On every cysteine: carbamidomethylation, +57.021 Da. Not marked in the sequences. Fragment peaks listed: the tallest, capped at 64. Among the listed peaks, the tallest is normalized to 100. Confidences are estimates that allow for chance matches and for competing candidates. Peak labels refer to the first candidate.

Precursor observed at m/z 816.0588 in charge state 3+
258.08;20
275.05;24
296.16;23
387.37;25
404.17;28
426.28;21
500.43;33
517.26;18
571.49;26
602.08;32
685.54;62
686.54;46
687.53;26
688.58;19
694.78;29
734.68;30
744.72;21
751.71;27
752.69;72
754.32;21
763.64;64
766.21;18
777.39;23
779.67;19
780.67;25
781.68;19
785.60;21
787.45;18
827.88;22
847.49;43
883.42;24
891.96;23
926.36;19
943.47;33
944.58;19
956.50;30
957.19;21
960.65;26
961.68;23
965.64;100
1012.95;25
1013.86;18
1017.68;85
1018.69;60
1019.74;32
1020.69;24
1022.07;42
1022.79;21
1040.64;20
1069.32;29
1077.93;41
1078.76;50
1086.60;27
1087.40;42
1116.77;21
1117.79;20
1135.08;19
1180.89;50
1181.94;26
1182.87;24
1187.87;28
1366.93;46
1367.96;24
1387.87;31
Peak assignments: 387.37 y3 +IVR; 500.43 y4 +L; 571.49 y5 +A; 685.54 y6 +N; 960.65 y8 +FQ; 1017.68 y9 +G; 1180.89 y10 +Y; 694.78 y12²⁺ +GE(na); 763.64 y13²⁺ +H; 827.88 y14²⁺ +K; 891.96 y15²⁺ +E; 965.64 y16²⁺ +F; 1022.07 y17²⁺ +L; 1086.60 y18²⁺ +E; 275.05 b2 +NC; 404.17 b3 +E; 517.26 b4 +L; 1087.40 b18²⁺; 258.08 b2-NH3; 1040.64 b8-H2O; 1018.69 y9 13C; 1181.94 y10 13C
Sequence: NCELFEKHGEYGFQNALIVR plus a sodium ion in place of a proton (+21.982 Da), site not determined
Posterior probability: 0.90
Measured neutral mass: 2445.155 Da

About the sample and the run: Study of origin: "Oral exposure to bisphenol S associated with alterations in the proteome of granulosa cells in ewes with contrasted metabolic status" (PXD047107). Species: Ovis aries. Experimental condition: strain: Ile-de-France; material: granulosa cells from preovulatory follicles; fraction: gel band 2. Proteolysis: trypsin. Mass spectrometer: LTQ Orbitrap Velos. The fragment scans are low resolution (about ±0.5 m/z).